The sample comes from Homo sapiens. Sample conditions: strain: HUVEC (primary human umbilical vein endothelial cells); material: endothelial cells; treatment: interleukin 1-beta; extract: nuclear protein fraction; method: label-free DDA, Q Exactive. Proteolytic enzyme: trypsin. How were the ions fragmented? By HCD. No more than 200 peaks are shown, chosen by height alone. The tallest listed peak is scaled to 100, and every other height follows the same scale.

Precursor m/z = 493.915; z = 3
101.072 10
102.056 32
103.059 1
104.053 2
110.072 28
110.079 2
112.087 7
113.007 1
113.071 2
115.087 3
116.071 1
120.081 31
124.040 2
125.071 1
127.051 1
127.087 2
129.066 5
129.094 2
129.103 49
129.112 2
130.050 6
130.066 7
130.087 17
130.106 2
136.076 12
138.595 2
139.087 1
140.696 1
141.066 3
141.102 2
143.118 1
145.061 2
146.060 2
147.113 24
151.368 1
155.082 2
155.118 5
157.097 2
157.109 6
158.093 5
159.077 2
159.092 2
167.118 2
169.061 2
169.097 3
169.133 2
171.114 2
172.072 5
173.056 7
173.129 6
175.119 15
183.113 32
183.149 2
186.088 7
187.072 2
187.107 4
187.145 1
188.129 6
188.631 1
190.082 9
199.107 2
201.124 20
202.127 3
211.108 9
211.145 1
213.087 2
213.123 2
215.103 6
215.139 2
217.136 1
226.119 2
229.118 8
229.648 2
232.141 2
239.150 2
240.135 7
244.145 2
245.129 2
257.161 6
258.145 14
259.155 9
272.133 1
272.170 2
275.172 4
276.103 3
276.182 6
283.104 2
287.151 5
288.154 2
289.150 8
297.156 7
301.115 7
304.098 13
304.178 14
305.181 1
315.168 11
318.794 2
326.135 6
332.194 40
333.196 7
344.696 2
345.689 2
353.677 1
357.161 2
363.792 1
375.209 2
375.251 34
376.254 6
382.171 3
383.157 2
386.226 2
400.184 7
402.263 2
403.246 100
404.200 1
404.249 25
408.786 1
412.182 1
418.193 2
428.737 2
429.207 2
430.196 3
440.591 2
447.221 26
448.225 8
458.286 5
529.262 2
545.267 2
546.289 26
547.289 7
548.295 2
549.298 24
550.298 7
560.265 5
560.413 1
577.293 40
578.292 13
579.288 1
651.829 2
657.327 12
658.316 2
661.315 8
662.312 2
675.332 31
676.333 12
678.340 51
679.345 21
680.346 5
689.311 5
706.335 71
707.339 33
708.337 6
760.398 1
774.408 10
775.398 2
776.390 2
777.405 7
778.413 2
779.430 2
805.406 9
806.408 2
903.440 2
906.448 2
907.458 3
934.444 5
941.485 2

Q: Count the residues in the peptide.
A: The peptide has 12 residues.

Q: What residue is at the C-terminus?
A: Lysine [K].

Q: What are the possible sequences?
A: [Carbamyl]-RFVMEVEVDGQK
Conf.: 99%
Not ruled out: none found

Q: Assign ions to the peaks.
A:
- imm Q, 101.072
- imm E, 102.056
- imm E isotope, 103.059
- imm M, 104.053
- imm R-NH3, 112.087
- imm F, 120.081
- y1-H2O, 129.103
- imm R, 129.112
- y1-NH3, 130.087
- y1, 147.113
- y2-H2O, 257.161
- y2-NH3, 258.145
- y2, 275.172
- b4²⁺, 289.150
- internal-DGQ, 301.115
- y3-NH3, 315.168
- y3, 332.194
- y3 isotope, 333.196
- internal-VDGQ, 400.184
- y4-H2O, 429.207
- y4-NH3, 430.196
- y4, 447.221
- y4 isotope, 448.225
- y5-NH3, 529.262
- y5, 546.289
- y5 isotope, 547.289
- y5 2nd isotope, 548.295
- a4, 549.298
- a4 isotope, 550.298
- b4-NH3, 560.265
- b4, 577.293
- b4 isotope, 578.292
- y6-H2O, 657.327
- y6, 675.332
- y6 isotope, 676.333
- a5, 678.340
- a5 isotope, 679.345
- a5 2nd isotope, 680.346
- b5-NH3, 689.311
- b5, 706.335
- b5 isotope, 707.339
- b5 2nd isotope, 708.337
- y7, 774.408
- a6, 777.405
- a6 isotope, 778.413
- b6, 805.406
- b6 isotope, 806.408
- y8, 903.440
- a7, 906.448
- b7, 934.444